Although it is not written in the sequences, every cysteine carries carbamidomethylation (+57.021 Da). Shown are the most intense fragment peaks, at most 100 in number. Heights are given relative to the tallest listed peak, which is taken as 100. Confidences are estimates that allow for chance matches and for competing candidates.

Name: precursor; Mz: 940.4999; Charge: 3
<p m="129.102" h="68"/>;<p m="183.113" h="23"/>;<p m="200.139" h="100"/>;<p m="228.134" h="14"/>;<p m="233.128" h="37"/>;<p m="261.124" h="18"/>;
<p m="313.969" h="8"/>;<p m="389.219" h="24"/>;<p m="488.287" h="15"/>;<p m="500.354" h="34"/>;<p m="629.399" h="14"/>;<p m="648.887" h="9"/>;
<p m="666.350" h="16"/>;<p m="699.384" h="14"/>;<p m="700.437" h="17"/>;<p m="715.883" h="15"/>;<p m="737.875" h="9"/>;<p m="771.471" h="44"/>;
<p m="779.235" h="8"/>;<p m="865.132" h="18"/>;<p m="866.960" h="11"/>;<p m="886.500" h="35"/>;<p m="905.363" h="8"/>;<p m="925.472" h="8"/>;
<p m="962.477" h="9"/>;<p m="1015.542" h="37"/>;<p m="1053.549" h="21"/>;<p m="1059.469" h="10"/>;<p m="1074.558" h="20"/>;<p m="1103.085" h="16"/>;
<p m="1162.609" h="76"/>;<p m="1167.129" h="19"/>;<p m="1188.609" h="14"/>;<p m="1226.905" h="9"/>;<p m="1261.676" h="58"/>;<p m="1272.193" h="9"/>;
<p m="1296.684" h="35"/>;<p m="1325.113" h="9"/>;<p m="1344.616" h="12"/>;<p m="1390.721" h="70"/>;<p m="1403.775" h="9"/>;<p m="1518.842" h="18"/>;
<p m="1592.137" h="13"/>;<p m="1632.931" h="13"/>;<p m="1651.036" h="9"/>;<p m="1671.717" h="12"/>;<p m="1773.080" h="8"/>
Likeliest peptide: NLPYKVTQDELKEVFEDAAEIRLV 99%
Formula: C127H203N31O41
Monoisotopic mass: 2818.4753 Da
Precursor mass error: +0.9 ppm
Share of listed intensity explained: 58%
Source protein: Nucleolin (NCL, P19338)
Residues: 399-422
Stretches of unproven order: N1-L2, P3-K12, I21-V24
Fragment annotation:
500.354 → y4
629.399 → y5
700.437 → y6
771.471 → y7
886.500 → y8
1015.542 → y9
1162.609 → y10
1261.676 → y11
1390.721 → y12
1296.684 → y22(2+)
228.134 → b2
200.139 → a2
233.128 → internal PY-28
261.124 → internal PY
389.219 → internal PYK
488.287 → internal PYKV

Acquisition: The sample under study is from Homo sapiens. Precursors were fragmented using HCD.